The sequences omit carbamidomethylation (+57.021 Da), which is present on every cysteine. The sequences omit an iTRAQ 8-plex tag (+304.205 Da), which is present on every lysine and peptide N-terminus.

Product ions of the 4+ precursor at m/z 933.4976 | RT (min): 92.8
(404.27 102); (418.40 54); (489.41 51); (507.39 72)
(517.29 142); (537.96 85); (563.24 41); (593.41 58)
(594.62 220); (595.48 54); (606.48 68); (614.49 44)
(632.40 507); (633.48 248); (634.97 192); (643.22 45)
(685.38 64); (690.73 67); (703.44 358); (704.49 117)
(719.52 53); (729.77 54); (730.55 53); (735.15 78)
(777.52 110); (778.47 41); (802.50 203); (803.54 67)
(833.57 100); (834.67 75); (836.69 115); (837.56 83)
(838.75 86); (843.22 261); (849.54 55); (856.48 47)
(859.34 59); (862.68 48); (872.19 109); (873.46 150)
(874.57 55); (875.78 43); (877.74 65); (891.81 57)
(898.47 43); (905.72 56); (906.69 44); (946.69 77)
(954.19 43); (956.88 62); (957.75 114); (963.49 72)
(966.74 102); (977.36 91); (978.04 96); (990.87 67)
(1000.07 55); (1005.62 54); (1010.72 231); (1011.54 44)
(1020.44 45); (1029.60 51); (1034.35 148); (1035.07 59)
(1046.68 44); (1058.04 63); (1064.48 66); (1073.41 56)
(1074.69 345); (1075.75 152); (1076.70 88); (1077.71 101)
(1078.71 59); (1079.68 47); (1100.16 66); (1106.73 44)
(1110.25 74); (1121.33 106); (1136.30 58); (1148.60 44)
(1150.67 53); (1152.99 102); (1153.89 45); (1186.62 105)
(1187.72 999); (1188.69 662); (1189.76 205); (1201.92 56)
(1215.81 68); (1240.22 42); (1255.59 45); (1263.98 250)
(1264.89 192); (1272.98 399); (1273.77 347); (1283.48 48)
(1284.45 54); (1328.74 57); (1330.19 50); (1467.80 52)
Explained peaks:
y(3)	404.27
b(1)	418.40
b(2)	489.41
y(4)	517.29
b(8)++	537.96
b(9)++	594.62
y(5)	632.40
y(5) iso1	633.48
y(6)-H2O	685.38
y(6)	703.44
y(6) iso1	704.49
y(7)	802.50
y(7) iso1	803.54
b(6)	833.57
y(8)-NH3	856.48
y(8)	873.46
y(8) iso1	874.57
b(7)	946.69
b(8)	1074.69
b(8) iso1	1075.75
y(10)	1077.71
y(10) iso1	1078.71
y(11)	1148.60
b(9)	1187.72
b(9) iso1	1188.69
y(25)++	1272.98
Likeliest peptide: LAEGTGLQIPPAAQQALQM(+15.99)SGSLAFGAVADLQTR, high, 90%
PTMs: oxidation on M19
Formula: C155[13C]7H268N45[15N]O52S
Calculated monoisotopic mass: 3729.9667 Da
Share of listed intensity explained: 47%
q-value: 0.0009
Protein match: RNA-binding protein 39 (Rbm39, Q5BJP4)
Residues: 363-396
Neutral mass: 3729.961 Da

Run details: Taxon: Rattus rattus. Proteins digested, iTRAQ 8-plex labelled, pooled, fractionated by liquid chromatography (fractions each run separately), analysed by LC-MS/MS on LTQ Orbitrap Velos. Sample conditions: material: INS-1E insulinoma cells; strain: INS-1E. Protease for the digest: trypsin. Instrument: LTQ Orbitrap Velos; fragmentation: CID. Expect fragment mass errors of up to 0.5 m/z.